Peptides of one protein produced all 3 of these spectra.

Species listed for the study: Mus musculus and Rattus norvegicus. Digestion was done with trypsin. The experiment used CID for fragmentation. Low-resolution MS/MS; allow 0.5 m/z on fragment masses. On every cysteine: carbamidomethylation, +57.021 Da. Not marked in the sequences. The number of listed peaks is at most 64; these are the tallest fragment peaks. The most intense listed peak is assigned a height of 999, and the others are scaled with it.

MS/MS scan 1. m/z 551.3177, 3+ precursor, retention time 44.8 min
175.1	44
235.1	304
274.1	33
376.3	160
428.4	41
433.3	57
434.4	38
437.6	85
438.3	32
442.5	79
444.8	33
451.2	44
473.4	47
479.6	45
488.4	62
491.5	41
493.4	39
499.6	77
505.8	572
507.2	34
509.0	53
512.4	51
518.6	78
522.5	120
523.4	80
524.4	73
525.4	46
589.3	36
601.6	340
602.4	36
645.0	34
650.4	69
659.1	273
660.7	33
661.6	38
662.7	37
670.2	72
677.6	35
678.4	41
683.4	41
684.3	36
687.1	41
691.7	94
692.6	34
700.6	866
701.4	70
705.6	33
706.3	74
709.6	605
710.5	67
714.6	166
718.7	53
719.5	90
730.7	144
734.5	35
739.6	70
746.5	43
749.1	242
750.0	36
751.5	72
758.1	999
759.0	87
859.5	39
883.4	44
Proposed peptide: HPTDLLSHPLPLRR - 0.99
Peak identities:
758.1	y13++
700.6	y12-H2O++
709.6	y12++
505.8	y13+++
601.6	y10++
235.1	b2
659.1	y11++
749.1	y13-H2O++
376.3	y6++
730.7	b13-H2O++
751.5	y6
488.4	y8++
175.1	y1
444.8	y7++

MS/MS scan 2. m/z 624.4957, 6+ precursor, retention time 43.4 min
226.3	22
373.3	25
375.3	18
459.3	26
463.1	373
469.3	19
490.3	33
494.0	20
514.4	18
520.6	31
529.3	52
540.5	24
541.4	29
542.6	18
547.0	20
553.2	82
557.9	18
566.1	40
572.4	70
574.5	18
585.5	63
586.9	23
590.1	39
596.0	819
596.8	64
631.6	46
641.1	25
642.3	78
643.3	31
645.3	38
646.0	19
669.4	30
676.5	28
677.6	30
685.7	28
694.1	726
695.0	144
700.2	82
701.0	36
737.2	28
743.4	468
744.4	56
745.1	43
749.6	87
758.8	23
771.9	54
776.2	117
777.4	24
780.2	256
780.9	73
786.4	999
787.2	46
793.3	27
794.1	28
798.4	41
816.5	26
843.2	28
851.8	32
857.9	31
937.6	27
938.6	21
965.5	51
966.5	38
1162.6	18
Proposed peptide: RTDPATPVVKPVPEAPKGGEAEEPVPKPYSQDLSR - 0.99
Peak identities:
786.4	b23+++
596.0	y10++
694.1	y12++
743.4	b22+++
780.2	b15++
749.6	y13-H2O++
700.2	b21+++
642.3	b6
965.5	y8
966.5	y8 isotope
490.3	y4
643.3	b6 isotope
541.4	b5
937.6	b9
373.3	b3
1162.6	b11
375.3	y3

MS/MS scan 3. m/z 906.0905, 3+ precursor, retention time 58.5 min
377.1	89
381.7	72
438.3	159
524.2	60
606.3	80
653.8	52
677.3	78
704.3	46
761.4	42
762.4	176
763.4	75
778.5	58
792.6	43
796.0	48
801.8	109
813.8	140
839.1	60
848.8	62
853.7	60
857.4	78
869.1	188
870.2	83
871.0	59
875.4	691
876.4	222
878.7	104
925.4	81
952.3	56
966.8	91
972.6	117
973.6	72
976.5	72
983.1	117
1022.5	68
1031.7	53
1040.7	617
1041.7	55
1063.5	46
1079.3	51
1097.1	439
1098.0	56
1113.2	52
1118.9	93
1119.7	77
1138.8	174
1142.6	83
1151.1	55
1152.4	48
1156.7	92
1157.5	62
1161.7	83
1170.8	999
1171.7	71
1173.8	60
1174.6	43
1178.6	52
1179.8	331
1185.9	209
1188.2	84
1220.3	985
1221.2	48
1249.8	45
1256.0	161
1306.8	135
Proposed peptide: NYVM(ox)IDDISELTKDSTPTASESQR - 0.99
Peak identities:
1170.8	y21++
1220.3	y22++
875.4	y8
1040.7	y19++
1097.1	y20++
876.4	y8 isotope
869.1	y16++
438.3	y8++
813.8	y22+++
1306.8	y12
983.1	y18++
377.1	b3
925.4	y17++
606.3	y5
857.4	y8-H2O
677.3	y6
976.5	y9
524.2	b4
778.5	y7
653.8	y12++
704.3	y13++
1063.5	y10

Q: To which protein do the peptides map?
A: Protein bassoon (Bsn, O88737, Mus musculus).